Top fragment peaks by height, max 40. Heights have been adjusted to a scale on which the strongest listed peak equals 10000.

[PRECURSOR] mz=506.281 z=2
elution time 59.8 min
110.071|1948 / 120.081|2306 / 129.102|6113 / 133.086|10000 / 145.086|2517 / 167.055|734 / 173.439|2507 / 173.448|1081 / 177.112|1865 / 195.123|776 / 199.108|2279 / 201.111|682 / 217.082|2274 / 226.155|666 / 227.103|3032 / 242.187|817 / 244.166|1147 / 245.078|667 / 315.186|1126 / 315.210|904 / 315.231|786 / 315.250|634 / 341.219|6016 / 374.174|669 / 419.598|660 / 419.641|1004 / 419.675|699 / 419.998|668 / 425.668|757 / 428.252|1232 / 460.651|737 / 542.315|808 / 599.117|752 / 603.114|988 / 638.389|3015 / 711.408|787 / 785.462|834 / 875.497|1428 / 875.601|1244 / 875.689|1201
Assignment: PEFPLSPPK - 99%
Modifications: none | Formula: C49H74N10O13 | Theoretical neutral mass: 1010.5437 Da | From protein: Stathmin (STMN1, P16949) | Precursor neutral mass: 1010.547 Da
What each peak is: 120.081 = Imm-F, 129.102 = y1-H2O, 199.108 = a2, 226.155 = y2-H2O, 227.103 = b2, 244.166 = y2, 341.219 = y3, 374.174 = b3, 428.252 = y4, 638.389 = y6, 785.462 = y7

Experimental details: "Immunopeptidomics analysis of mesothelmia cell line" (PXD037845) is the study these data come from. This sample is of Homo sapiens origin. Protease digestion: not performed. The experiment used Orbitrap Fusion as its mass spectrometer.